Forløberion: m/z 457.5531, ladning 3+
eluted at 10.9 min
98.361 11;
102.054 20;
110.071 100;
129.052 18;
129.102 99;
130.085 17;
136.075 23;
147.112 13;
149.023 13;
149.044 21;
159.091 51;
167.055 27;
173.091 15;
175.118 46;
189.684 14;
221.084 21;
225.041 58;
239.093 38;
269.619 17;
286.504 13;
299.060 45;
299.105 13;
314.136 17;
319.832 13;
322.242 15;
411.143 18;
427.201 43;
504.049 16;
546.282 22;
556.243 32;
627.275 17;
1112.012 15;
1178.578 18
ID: KWEAAGTAEHDR
Match confidence: 90%
Other possibilities: none
Elemental formula: C58H87N19O20
Calculated mass: 1369.6375 Da
Share of listed intensity explained: 36%
Observed mass: 1369.637 Da
Matched peaks:
110.071  imm(H)
159.091  imm(W)
175.118  y1
427.201  y3
556.243  y4
102.054  imm(E)
627.275  y5
269.619  y4-18^2

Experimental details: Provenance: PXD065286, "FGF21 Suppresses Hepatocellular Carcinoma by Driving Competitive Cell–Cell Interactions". The sample derives from Canis lupus familiaris. MDCK cells with Tet-induced Scrib shRNA, biotin-switch assay, S-nitrosylated cysteines labelled with iodoTMT, anti-FLAG immunoprecipitation of ASK1, tryptic digestion, LC-MS/MS on Q Exactive. Sample details: strain: MDCK; material: cells; genotype: FLAG-tagged ASK1 stable expression with tetracycline-inducible Scrib shRNA; extract: biotin switch, anti-FLAG immunoprecipitation of ASK1, trypsin digest. The proteins underwent trypsin digestion. Instrument | Q Exactive.